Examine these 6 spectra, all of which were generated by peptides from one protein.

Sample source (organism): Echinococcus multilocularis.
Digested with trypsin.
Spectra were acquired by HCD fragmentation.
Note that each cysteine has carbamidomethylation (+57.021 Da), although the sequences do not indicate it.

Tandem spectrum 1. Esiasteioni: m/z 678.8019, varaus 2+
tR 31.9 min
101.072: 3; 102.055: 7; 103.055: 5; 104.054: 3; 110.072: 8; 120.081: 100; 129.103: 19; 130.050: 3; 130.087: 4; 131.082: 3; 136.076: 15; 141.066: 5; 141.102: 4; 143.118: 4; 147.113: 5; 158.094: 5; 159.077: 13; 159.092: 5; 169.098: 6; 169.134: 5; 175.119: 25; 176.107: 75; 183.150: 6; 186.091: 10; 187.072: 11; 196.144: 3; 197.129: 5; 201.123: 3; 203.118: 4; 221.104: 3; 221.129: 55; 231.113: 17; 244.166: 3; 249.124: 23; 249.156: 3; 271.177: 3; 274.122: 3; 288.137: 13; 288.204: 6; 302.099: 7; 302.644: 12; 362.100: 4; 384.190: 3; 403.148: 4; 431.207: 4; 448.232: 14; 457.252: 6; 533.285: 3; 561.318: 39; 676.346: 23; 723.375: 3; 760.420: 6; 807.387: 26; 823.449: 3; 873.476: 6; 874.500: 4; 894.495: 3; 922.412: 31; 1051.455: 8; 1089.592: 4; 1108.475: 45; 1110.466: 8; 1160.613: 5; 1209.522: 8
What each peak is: 175.119 [y1] | 288.204 [y2] | 448.232 [y3] | 561.318 [y4] | 676.346 [y5] | 807.387 [y6] | 922.412 [y7] | 1051.455 [y8] | 1108.475 [y9] | 1209.522 [y10] | 249.124 [b2] | 158.094 [y1-NH3] | 271.177 [y2-NH3] | 431.207 [y3-NH3] | 231.113 [b2-H2O] | 288.137 [b3-H2O] | 221.129 [a2] | 131.082 [int(TG-CO)] | 141.066 [int(TG-H2O)] | 159.077 [int(TG)] | 187.072 [int(GE)] | 274.122 [int(LC)] | 302.099 [int(GED)] | 362.100 [int(DMD)] | 403.148 [int(TGED)] | 102.055 [immonium E] | 104.054 [immonium M] | 120.081 [immonium F]
Putative peptide: FTGEDMDLCLR
Confidence: 99%
Lower-ranked matches: none

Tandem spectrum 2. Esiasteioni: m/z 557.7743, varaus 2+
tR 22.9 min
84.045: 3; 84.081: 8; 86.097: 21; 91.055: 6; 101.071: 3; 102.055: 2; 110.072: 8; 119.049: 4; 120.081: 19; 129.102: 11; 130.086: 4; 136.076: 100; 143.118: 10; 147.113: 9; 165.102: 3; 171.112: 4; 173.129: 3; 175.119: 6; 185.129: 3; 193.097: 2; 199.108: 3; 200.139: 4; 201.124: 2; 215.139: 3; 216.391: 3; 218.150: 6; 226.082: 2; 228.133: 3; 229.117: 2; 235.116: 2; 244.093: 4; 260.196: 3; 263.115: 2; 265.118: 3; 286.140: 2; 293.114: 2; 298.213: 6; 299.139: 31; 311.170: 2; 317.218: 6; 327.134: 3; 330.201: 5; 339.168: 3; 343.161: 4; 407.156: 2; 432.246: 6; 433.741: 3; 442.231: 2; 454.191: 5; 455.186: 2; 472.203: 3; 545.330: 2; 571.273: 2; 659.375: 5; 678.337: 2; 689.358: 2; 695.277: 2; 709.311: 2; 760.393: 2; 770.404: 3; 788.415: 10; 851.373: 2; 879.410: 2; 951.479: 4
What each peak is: 147.113 [y1] | 218.150 [y2] | 317.218 [y3] | 432.246 [y4] | 545.330 [y5] | 659.375 [y6] | 788.415 [y7] | 951.479 [y8] | 327.134 [b2] | 129.102 [y1-H2O] | 130.086 [y1-NH3] | 200.139 [y2-H2O] | 201.124 [y2-NH3] | 770.404 [y7-H2O] | 299.139 [a2] | 143.118 [int(VA-CO)] | 171.112 [int(VA)] | 226.082 [int(EN-H2O)] | 228.133 [int(NI)] | 229.117 [int(ID)] | 244.093 [int(EN)] | 265.118 [int(YE-CO)] | 286.140 [int(DVA)] | 293.114 [int(YE)] | 343.161 [int(NID)] | 407.156 [int(YEN)] | 442.231 [int(NIDV)] | 472.203 [int(ENID)] | 84.045 [immonium E-H2O] | 84.081 [immonium K-NH3] | 86.097 [immonium L/I] | 102.055 [immonium E] | 136.076 [immonium Y]
Putative peptide: YYENIDVAK
Confidence: 99%
Lower-ranked matches: none

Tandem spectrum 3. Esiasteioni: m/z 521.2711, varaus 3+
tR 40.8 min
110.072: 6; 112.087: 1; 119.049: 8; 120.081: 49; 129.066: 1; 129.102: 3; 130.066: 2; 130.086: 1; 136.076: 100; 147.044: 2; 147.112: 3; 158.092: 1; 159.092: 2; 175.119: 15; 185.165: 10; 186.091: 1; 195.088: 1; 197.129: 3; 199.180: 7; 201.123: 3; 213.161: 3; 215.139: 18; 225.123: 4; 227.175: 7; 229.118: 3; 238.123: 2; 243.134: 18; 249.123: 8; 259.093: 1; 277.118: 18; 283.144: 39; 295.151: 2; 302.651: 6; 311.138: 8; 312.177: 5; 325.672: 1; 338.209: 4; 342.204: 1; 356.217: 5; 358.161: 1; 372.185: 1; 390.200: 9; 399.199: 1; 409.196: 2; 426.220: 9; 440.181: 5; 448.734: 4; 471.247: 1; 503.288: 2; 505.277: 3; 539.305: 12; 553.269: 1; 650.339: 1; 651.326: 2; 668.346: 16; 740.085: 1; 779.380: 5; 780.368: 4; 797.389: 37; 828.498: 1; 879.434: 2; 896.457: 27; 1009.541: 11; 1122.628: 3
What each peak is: 175.119 [y1] | 312.177 [y2] | 426.220 [y3] | 539.305 [y4] | 668.346 [y5] | 797.389 [y6] | 399.199 [y6²⁺] | 896.457 [y7] | 448.734 [y7²⁺] | 1009.541 [y8] | 505.277 [y8²⁺] | 1122.628 [y9] | 311.138 [b2] | 440.181 [b3] | 553.269 [b4] | 158.092 [y1-NH3] | 295.151 [y2-NH3] | 409.196 [y3-NH3] | 650.339 [y5-H2O] | 651.326 [y5-NH3] | 325.672 [y5-H2O²⁺] | 779.380 [y6-H2O] | 780.368 [y6-NH3] | 879.434 [y7-NH3] | 283.144 [a2] | 185.165 [int(LV-CO)] | 199.180 [int(LL-CO)] | 201.123 [int(VE-CO)] | 213.161 [int(LV)] | 215.139 [int(EL-CO)] | 225.123 [int(EL-H2O)] | 227.175 [int(LL)] | 229.118 [int(VE)] | 243.134 [int(EL)] | 249.123 [int(FE-CO)] | 259.093 [int(EE)] | 277.118 [int(FE)] | 338.209 [int(ELL-H2O)] | 342.204 [int(LVE)] | 356.217 [int(ELL)] | 358.161 [int(VEE)] | 390.200 [int(FEL)] | 471.247 [int(LVEE)] | 503.288 [int(FELL)] | 110.072 [immonium H] | 112.087 [immonium R-NH3] | 120.081 [immonium F] | 136.076 [immonium Y]
Putative peptide: YFELLVEELNHR
Confidence: 99%
Lower-ranked matches: none

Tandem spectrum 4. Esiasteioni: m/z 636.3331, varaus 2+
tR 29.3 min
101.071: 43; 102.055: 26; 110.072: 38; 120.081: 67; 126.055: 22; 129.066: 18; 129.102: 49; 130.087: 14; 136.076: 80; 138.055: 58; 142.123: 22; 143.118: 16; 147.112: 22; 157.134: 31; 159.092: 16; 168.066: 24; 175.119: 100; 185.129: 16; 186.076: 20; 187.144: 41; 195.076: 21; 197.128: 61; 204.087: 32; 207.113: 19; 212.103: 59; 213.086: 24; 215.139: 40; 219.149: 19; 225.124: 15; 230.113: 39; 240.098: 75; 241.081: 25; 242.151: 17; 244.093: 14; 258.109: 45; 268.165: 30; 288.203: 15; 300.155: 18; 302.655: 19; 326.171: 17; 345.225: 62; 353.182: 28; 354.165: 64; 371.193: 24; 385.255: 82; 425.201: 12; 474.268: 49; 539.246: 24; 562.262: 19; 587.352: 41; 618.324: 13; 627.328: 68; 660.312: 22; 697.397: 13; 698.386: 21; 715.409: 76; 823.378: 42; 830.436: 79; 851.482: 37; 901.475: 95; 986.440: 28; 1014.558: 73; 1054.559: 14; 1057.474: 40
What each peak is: 175.119 [y1] | 288.203 [y2] | 345.225 [y3] | 474.268 [y4] | 587.352 [y5] | 715.409 [y6] | 830.436 [y7] | 901.475 [y8] | 1014.558 [y9] | 258.109 [b2] | 371.193 [b3] | 697.397 [y6-H2O] | 698.386 [y6-NH3] | 240.098 [b2-H2O] | 241.081 [b2-NH3] | 353.182 [b3-H2O] | 354.165 [b3-NH3] | 425.201 [b4-NH3] | 539.246 [b5-H2O] | 101.071 [a1] | 230.113 [a2] | 627.328 [parent-H2O²⁺] | 157.134 [int(LA-CO)] | 185.129 [int(LA)] | 242.151 [int(QL)] | 244.093 [int(DQ)] | 300.155 [int(LAD)] | 102.055 [immonium E]
Putative peptide: QELADQLEGIR
Confidence: 99%
Lower-ranked matches: none

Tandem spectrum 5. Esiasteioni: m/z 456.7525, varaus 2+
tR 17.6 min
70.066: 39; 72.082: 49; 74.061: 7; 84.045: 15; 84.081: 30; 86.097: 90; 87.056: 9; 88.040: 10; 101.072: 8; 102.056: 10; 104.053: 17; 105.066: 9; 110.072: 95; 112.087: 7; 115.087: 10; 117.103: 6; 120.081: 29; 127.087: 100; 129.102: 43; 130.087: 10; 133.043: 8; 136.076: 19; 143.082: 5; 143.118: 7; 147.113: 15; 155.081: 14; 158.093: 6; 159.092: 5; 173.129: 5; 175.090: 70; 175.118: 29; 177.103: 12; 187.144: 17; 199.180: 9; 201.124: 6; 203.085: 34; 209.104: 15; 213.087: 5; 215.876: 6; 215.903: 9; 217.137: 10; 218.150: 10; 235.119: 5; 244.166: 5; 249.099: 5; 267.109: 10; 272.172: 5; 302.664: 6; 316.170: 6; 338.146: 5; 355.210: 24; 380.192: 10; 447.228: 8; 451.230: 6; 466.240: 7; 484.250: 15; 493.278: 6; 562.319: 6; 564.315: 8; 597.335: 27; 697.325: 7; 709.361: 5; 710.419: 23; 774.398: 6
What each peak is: 147.113 [y1] | 218.150 [y2] | 355.210 [y3] | 484.250 [y4] | 597.335 [y5] | 710.419 [y6] | 203.085 [b2] | 316.170 [b3] | 129.102 [y1-H2O] | 130.087 [y1-NH3] | 201.124 [y2-NH3] | 466.240 [y4-H2O] | 175.090 [a2] | 209.104 [int(HA)] | 249.099 [int(EH-H2O)] | 267.109 [int(EH)] | 338.146 [int(EHA)] | 380.192 [int(LEH)] | 451.230 [int(LEHA)] | 493.278 [int(LLEH)] | 84.045 [immonium E-H2O] | 84.081 [immonium K-NH3] | 86.097 [immonium L/I] | 102.056 [immonium E] | 104.053 [immonium M] | 110.072 [immonium H]
Putative peptide: AMLLEHAK
Confidence: 99%
Lower-ranked matches: none

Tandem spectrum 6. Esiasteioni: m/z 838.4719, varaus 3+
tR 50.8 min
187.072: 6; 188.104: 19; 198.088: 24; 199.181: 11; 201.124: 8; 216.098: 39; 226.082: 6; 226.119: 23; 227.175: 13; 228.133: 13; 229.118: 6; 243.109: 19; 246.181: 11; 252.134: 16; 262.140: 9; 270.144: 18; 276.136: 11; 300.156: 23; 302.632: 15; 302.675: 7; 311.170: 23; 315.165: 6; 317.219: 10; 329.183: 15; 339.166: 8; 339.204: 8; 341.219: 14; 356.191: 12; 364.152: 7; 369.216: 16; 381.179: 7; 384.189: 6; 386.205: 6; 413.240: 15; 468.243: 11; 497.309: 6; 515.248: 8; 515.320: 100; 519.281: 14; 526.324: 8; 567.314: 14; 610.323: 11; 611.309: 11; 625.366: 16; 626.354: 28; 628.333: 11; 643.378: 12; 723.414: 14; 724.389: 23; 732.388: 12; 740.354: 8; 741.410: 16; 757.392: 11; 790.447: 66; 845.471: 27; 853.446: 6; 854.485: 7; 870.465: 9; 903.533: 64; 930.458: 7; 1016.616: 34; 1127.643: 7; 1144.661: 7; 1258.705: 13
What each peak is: 246.181 [y2] | 317.219 [y3] | 515.320 [y5] | 643.378 [y6] | 790.447 [y7] | 903.533 [y8] | 1016.616 [y9] | 1258.705 [y11] | 216.098 [b2] | 329.183 [b3] | 386.205 [b4] | 515.248 [b5] | 628.333 [b6] | 741.410 [b7] | 201.124 [y4-NH3²⁺] | 497.309 [y5-H2O] | 625.366 [y6-H2O] | 626.354 [y6-NH3] | 1127.643 [y10-NH3] | 198.088 [b2-H2O] | 311.170 [b3-H2O] | 610.323 [b6-H2O] | 611.309 [b6-NH3] | 724.389 [b7-NH3] | 188.104 [a2] | 187.072 [int(GE)] | 199.181 [int(IL-CO)] | 226.119 [int(QP)] | 227.175 [int(IL)] | 228.133 [int(LN)] | 243.109 [int(NQ)] | 252.134 [int(PTA-H2O)] | 270.144 [int(PTA)] | 276.136 [int(FQ)] | 300.156 [int(IGE)] | 315.165 [int(LNS)] | 341.219 [int(LLN)] | 356.191 [int(LNQ)] | 369.216 [int(PTAV)] | 413.240 [int(IGEI)]
Putative peptide: NTIGEILLNSSLNQLLFQPTAVK
Confidence: 99%
Lower-ranked matches: none

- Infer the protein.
  Myosin XV (EmuJ_001038000, A0A068YKH5).